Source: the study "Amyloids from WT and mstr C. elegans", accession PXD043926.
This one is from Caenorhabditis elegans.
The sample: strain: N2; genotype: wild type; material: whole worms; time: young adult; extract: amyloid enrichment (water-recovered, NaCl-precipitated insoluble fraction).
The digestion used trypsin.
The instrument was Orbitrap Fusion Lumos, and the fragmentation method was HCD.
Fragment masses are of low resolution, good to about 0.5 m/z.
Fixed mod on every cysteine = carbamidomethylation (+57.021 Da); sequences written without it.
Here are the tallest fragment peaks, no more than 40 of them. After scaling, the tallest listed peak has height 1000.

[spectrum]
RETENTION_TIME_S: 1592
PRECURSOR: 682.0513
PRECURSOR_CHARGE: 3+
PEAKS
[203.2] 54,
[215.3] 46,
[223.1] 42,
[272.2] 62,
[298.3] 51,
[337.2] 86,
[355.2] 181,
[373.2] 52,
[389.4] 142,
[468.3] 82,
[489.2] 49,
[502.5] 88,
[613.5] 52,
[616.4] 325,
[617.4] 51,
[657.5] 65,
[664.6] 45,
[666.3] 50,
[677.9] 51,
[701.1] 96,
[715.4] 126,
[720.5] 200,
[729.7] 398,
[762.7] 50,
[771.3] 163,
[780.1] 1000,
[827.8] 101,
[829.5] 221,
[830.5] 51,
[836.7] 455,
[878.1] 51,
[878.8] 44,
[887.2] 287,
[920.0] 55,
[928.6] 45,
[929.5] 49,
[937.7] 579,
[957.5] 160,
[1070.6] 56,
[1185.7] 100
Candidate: AVTTITGSKDLQNVNITLR (very strong, 99%)
Modifications: none; Monoisotopic mass: 2043.1324 Da; Precursor mass error: -0.2 ppm; Matched intensity: 82%; Source protein: Mitochondrial prohibitin complex protein 1 (phb-1, Q9BKU4); Position in protein: 78-96; Protein's organism: Caenorhabditis elegans; Neutral mass: 2043.132 Da
What each peak is: b3 at 272.2, b4-H2O at 355.2, b4 at 373.2, y3 at 389.4, b5-H2O at 468.3, y4 at 502.5, y5 at 616.4, y5 13C at 617.4, y11²⁺ at 657.5, y12²⁺ at 701.1, y6 at 715.4, y13-H2O²⁺ at 720.5, y13²⁺ at 729.7, y14²⁺ at 780.1, y7 at 829.5, y7 13C at 830.5, y15²⁺ at 836.7, y16-H2O²⁺ at 878.1, y16²⁺ at 887.2, y17-H2O²⁺ at 928.6, y17²⁺ at 937.7, y8 at 957.5, y10 at 1185.7